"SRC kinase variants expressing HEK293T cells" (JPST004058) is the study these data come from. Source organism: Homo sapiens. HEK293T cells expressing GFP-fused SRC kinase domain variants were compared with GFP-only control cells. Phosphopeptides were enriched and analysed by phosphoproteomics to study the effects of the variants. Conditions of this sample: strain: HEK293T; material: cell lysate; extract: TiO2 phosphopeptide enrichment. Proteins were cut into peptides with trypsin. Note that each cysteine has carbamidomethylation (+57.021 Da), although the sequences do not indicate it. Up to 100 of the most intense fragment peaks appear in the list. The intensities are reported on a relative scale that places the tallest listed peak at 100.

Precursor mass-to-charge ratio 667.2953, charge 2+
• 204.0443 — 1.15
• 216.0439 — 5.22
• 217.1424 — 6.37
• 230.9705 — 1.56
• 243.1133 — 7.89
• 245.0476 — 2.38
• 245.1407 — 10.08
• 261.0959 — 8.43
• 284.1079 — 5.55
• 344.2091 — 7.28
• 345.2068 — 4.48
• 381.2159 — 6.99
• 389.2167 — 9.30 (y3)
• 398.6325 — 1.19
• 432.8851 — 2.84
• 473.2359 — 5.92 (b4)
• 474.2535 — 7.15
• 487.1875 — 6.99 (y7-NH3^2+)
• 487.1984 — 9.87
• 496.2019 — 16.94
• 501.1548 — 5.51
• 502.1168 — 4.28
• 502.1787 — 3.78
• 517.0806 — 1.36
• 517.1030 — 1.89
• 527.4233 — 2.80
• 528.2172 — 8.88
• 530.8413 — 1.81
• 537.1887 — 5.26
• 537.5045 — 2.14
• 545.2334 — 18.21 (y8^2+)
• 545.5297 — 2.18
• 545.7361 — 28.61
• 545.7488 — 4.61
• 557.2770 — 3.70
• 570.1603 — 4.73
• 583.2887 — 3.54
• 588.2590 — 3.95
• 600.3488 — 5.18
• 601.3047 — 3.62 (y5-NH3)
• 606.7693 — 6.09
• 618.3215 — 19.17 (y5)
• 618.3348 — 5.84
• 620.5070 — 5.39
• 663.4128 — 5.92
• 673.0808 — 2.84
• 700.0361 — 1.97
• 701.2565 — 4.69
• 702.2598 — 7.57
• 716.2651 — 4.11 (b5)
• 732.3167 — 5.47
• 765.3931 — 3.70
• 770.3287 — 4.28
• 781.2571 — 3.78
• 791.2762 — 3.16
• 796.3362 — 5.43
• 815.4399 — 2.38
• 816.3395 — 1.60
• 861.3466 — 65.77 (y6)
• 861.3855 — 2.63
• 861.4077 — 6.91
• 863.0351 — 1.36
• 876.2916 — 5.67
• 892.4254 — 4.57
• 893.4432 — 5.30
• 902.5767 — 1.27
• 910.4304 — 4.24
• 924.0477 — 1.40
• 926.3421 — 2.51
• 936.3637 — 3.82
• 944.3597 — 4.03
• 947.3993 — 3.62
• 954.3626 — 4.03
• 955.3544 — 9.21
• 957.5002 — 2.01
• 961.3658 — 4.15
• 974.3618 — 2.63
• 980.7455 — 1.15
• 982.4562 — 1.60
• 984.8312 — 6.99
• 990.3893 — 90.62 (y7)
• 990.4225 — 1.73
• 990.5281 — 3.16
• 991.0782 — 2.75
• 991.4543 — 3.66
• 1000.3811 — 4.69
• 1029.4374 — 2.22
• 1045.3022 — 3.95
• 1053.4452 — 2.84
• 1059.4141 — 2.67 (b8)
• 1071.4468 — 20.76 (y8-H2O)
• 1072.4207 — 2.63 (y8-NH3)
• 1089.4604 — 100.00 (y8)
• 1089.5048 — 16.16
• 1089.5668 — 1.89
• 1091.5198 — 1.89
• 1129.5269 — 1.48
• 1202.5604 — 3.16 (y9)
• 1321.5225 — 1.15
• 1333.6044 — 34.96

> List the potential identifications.
MLVEY(ph)TQNQK
Probability: 0.99

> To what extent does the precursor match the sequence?
The theoretical value, m/z 667.2965, yields a relative error of -1.8 ppm.